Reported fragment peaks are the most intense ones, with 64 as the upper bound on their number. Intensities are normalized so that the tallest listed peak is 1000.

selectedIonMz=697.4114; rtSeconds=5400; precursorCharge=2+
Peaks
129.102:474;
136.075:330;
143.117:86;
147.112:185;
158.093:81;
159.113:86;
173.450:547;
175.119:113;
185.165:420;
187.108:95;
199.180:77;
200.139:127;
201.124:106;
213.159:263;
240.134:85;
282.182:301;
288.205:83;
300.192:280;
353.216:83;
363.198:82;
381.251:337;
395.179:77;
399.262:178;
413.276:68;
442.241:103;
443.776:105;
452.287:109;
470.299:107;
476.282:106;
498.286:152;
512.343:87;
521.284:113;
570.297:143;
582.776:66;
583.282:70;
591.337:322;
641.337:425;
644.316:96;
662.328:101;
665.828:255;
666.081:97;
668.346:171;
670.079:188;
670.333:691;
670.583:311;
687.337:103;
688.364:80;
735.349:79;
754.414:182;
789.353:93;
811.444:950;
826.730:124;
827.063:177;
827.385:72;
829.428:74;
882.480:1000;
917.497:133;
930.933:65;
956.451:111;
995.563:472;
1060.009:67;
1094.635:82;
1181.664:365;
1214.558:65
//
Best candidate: VISVLAGIAQSAHK (50%) or VLSVLAGIAQSAHK (50%)
Peak assignments, assuming the first:
129.102 → y1-H2O
147.112 → y1
159.113 → int SV-CO
185.165 → a2
187.108 → int SV
201.124 → int IS
213.159 → b2
282.182 → b3-H2O
300.192 → b3
381.251 → b4-H2O
399.262 → b4
413.276 → int ISVL
442.241 → y4
498.286 → y10++
512.343 → b5
570.297 → y5
591.337 → y12++
641.337 → y6
754.414 → y7
811.444 → y8
882.480 → y9
995.563 → y10
1094.635 → y11
1181.664 → y12

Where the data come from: Experimental condition: material: cell lysate; treatment: vehicle (DMSO); time: 4 h. Protein digestion was performed with trypsin. The instrument was Orbitrap Fusion.